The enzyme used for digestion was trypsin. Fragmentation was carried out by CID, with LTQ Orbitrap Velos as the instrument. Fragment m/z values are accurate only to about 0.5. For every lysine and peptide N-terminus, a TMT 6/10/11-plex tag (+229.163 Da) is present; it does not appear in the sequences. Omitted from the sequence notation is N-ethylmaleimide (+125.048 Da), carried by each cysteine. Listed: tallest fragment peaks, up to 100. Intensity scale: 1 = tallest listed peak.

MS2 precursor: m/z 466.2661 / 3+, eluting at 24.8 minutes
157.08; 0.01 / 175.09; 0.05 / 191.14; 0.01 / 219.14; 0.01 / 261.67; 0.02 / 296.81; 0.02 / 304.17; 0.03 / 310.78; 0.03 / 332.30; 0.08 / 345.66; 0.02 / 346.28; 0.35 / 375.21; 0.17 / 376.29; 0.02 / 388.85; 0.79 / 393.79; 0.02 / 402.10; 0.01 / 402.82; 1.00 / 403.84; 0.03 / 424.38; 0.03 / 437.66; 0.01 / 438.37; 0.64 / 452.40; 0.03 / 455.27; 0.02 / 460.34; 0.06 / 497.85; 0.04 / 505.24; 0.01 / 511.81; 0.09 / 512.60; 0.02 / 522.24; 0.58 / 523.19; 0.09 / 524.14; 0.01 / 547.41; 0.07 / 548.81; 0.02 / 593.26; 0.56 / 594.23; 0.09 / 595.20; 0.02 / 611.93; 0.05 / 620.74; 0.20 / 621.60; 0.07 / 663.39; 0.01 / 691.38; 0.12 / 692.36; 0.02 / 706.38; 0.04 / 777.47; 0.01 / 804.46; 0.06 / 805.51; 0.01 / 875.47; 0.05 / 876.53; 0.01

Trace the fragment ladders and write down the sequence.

The precursor at m/z 466.2661, charge 3+, has a neutral mass of 1395.776 Da.

y series, reading in from the C-terminus, initial value water plus a proton (19.018):
y1 175.09: +156.07 = R
y2 304.17: +129.08 = E
y3 375.21: +71.04 = A
y4 522.24: +147.03 = F
y5 593.26: +71.02 = A
y6 706.38: +113.12 = L/I
Difference between MH+ and the last y ion: 690.40 = an unassigned stretch

b series read N-terminus first; origin at a proton (1.007):
b? 691.38: +690.37 = an unassigned stretch
b? 804.46: +113.08 = L/I
b? 875.47: +71.01 = A

From these steps alone: <690.37>LAFAER. Read L as L or I.

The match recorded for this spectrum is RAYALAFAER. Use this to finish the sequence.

The gap of 690.37 is (tmt)-RAYA, calculated 690.402.
Its calculated mass is 1395.783 Da, and the precursor gives 1395.776.

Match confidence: 0.90
Annotated peaks: {"y1": 175.09, "y4++": 261.67, "y2": 304.17, "b3++": 310.78, "b4++": 346.28, "y3": 375.21, "y3 M+1": 376.29, "y7++": 388.85, "b5++": 402.82, "b6++": 438.37, "p-H2O+++": 460.34, "b7++": 511.81, "y4": 522.24, "y4 M+1": 523.19, "b8++": 547.41, "y5": 593.26, "y5 M+1": 594.23, "b9++": 611.93, "b4": 691.38, "b4 M+1": 692.36, "y6": 706.38, "b5": 804.46, "b5 M+1": 805.51, "b6": 875.47, "b6 M+1": 876.53}